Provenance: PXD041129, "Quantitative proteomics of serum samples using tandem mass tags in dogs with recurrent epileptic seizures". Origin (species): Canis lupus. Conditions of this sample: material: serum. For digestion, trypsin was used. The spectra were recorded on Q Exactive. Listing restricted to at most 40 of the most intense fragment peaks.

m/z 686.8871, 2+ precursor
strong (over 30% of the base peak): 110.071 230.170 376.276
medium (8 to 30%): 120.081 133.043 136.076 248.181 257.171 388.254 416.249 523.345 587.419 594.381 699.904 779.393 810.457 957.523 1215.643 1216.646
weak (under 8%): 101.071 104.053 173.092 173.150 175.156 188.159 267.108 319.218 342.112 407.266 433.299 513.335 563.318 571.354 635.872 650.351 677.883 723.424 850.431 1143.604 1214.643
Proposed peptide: (tmt)-WFSEAFK(tmt) 99%
Mods: a TMT 6/10/11-plex tag on the N-terminus and a TMT 6/10/11-plex tag on K7; Formula: C62[13C]8H99N11[15N]2O15; Theoretical neutral mass: 1371.7593 Da; Precursor error: +0.3 ppm; Cleavages seen: 6 of 6; Taxon: Canis lupus; Residues the ladder does not order: none
Fragment ions: 120.08: immonium F, 230.17: cleaved tag, 376.28: y1, 388.25: a1, 416.25: b1, 523.35: y2, 563.32: b2, 594.38: y3, 650.35: b3, 677.88: p-H2O++, 723.42: y4, 779.39: b4, 810.46: y5, 850.43: b5, 957.52: y6